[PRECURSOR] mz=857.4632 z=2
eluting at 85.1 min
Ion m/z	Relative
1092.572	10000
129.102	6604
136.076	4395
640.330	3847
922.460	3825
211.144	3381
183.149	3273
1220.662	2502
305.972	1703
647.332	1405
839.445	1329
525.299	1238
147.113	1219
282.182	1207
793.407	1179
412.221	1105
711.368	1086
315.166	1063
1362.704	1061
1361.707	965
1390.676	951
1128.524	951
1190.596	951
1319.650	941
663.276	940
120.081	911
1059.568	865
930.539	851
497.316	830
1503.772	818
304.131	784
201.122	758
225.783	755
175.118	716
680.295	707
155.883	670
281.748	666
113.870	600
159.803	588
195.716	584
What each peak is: {"129.102": "y1-H2O", "147.113": "y1", "183.149": "a2", "211.144": "b2", "282.182": "int(PLA)", "1059.568": "y9", "1128.524": "b10", "1319.650": "y11", "1390.676": "y12", "1503.772": "y13"}
First choice: LPLAEMEETNLNVLK
Confidence: 90%
Mods: none
Elemental formula: C75H128N18O25S
Calculated mass: 1712.9019 Da
Error: +5.8 ppm
Intensity explained: 30%
Bond coverage: 6 of 14
Protein match: 4-hydroxy-tetrahydrodipicolinate synthase (dapA2, Q17ZW8)
Position in protein: 269-283
Observed mass: 1712.912 Da
Order not shown by the fragments: L1-P2, E5-M6, E7-N10, L11-L14

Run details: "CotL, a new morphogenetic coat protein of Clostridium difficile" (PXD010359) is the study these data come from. This sample is of Clostridioides difficile 630 origin. Experimental condition: strain: 630; material: spores; extract: total spore proteins, urea 8 M. The peptides result from digestion with trypsin. Spectra from Q Exactive HF, fragmentation method HCD.